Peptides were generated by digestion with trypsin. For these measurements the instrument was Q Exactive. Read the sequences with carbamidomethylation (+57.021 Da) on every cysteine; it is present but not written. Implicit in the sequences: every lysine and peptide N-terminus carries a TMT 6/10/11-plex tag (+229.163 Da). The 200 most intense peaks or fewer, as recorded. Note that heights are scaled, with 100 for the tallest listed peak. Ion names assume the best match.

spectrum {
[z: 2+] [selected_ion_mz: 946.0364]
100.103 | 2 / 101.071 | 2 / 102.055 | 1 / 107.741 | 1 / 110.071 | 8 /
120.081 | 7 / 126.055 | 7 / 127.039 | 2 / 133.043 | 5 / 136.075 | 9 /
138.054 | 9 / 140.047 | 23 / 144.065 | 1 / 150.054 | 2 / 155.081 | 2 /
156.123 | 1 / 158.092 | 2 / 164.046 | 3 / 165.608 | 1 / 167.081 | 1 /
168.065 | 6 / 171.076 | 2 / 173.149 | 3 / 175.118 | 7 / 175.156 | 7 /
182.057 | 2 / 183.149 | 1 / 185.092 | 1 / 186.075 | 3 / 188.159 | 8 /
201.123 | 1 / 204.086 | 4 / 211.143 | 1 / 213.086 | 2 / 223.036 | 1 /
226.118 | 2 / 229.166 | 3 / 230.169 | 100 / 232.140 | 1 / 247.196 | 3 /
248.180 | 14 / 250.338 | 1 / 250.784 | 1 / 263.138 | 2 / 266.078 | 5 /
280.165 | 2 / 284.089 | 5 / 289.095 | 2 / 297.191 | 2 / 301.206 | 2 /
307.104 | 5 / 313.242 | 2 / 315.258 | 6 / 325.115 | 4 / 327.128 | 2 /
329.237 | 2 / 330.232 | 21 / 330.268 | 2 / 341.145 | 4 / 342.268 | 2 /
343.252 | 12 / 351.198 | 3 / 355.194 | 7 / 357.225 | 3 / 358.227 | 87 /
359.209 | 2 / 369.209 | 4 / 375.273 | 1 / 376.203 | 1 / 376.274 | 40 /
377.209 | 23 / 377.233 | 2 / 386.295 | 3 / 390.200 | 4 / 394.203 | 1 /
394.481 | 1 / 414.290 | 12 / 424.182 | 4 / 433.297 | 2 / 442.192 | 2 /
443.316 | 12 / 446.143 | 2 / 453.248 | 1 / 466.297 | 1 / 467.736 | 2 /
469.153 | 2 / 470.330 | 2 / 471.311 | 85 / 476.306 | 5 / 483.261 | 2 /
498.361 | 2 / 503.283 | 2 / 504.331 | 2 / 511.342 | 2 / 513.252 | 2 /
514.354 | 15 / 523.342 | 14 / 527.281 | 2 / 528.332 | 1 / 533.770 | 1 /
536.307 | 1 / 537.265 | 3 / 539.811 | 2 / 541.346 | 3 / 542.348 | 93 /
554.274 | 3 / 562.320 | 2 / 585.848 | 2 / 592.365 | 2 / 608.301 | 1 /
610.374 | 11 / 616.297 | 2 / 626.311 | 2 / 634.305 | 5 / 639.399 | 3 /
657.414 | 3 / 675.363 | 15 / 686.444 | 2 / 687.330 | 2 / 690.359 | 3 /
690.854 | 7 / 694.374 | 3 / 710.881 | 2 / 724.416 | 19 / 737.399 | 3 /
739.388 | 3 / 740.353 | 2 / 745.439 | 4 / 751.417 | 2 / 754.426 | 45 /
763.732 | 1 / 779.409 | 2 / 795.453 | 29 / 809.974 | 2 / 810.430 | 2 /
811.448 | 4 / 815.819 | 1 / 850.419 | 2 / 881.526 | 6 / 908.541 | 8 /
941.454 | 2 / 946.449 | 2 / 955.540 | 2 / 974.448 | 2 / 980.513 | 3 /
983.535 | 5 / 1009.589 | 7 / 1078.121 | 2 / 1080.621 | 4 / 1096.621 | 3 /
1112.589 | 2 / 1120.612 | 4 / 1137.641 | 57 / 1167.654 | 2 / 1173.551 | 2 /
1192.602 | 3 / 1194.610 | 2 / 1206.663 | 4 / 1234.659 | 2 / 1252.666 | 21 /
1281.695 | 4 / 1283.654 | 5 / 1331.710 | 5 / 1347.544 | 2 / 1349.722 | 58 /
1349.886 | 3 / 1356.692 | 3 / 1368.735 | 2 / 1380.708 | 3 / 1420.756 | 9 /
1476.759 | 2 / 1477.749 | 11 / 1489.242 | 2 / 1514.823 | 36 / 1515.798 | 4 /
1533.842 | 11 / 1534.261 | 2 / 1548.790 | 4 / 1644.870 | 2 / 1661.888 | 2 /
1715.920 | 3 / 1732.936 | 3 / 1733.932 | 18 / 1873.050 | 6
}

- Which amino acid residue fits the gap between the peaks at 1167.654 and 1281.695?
  The match is asparagine (N): gap 114.041, residue mass 114.043.

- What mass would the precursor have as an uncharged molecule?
  The m/z less the proton mass (1.00728), all multiplied by 2, is 1890.058 Da.

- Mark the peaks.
  376.274	y1 +K
523.342	y2 +F
610.374	y3 +S
724.416	y4 +N
795.453	y5 +A
908.541	y6 +I
1009.589	y7 +T
1080.621	y8 +A
1137.641	y9 +G
1252.666	y10 +N[Deamidated]
1349.722	y11 +P
675.363	y11++
1420.756	y12 +A
710.881	y12++
1533.842	y13 +L
358.227	b1 +Q
471.311	b2 +L
542.348	b3 +A
639.399	b4 +P
754.426	b5 +N[Deamidated]
811.448	b6 +G
983.535	b8 +AT
1096.621	b9 +I
1167.654	b10 +A
1281.695	b11 +N
1368.735	b12 +S
1515.798	b13 +F
592.365	y3-H2O
1120.612	y9-NH3
1234.659	y10-H2O
1331.710	y11-H2O
737.399	b5-NH3
330.232	a1
443.316	a2
514.354	a3
955.540	a8
185.092	int PN[Deamidated]-CO
213.086	int PN[Deamidated]
341.145	int APN[Deamidated]G
442.192	int PN[Deamidated]GAT
101.071	imm(Q)
120.081	imm(F)
230.169	intact tag

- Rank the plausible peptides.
  1) QLAPN[Deamidated]GATIANSFK	99%

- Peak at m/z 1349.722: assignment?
  That peak, m/z 1349.722, is y11: the last 11 residues (PNGATIANSFK), charge 1+.

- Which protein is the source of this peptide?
  MACPF domain-containing protein (NEMVEDRAFT_v1g211816, A7SG86), residues 44 to 57.

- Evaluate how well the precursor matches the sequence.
  A theoretical m/z of 946.0381 puts the error at -1.8 ppm.

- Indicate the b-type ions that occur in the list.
  b1, b2, b3, b4, b5, b6, b8, b9, b10, b11, b12 and b13.